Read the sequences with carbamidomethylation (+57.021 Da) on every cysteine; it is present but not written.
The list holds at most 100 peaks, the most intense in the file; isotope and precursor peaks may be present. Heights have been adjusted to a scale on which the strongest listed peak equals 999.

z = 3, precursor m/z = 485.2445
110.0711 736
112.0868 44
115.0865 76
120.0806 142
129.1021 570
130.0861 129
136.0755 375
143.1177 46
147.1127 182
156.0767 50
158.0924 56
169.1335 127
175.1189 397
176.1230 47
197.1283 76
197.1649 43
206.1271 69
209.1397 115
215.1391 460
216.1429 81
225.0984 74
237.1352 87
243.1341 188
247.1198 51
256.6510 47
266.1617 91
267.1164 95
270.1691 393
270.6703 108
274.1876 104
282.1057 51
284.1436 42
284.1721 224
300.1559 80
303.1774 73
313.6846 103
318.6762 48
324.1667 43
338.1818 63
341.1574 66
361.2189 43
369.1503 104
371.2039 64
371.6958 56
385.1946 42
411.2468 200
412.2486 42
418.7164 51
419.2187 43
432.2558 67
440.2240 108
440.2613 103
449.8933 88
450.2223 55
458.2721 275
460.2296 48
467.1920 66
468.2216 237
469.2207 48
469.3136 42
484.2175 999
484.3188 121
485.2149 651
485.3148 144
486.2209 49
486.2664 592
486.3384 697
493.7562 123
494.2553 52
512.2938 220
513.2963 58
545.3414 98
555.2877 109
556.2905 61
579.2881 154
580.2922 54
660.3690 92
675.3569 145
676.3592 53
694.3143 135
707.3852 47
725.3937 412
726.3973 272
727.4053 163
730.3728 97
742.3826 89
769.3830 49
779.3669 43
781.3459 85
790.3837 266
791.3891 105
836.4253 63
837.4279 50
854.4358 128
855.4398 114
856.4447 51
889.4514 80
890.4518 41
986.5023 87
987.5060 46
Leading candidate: GSSHVPVDYTHVR [99%]
Calculated mass: 1452.7110 Da | Mass error: +0.5 ppm | Share of listed intensity explained: 28% | Cleavages seen: 9 of 12 | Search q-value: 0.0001 | Protein match: Rqc2 homolog RqcH (rqcH, A0A857DIJ2) | Position in protein: 552-564 | Taxon: Dehalobacter restrictus | Neutral mass: 1452.712 Da | Order not shown by the fragments: G1-H4
Peak annotations:
| m/z | ion |
|---|---|
| 110.0711 | H immonium |
| 112.0868 | R-NH3 immonium |
| 136.0755 | Y immonium |
| 158.0924 | y1-NH3 |
| 175.1189 | y1 |
| 176.1230 | y1 iso1 |
| 206.1271 | y3++ |
| 256.6510 | y4++ |
| 274.1876 | y2 |
| 324.1667 | internal SHV |
| 338.1818 | y5++ |
| 341.1574 | a4 |
| 369.1503 | b4 |
| 411.2468 | y3 |
| 412.2486 | y3 iso1 |
| 440.2240 | a5 |
| 468.2216 | b5 |
| 469.2207 | b5 iso1 |
| 493.7562 | y8++ |
| 494.2553 | y8++ iso1 |
| 512.2938 | y4 |
| 513.2963 | y4 iso1 |
| 675.3569 | y5 |
| 676.3592 | y5 iso1 |
| 779.3669 | b8 |
| 790.3837 | y6 |
| 791.3891 | y6 iso1 |
| 889.4514 | y7 |
| 890.4518 | y7 iso1 |
| 986.5023 | y8 |
| 987.5060 | y8 iso1 |

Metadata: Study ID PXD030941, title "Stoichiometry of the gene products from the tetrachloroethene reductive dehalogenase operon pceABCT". The sample is from Dehalobacter restrictus. The peptides result from digestion with trypsin. Instrument: Orbitrap Exploris 480; fragmentation: HCD.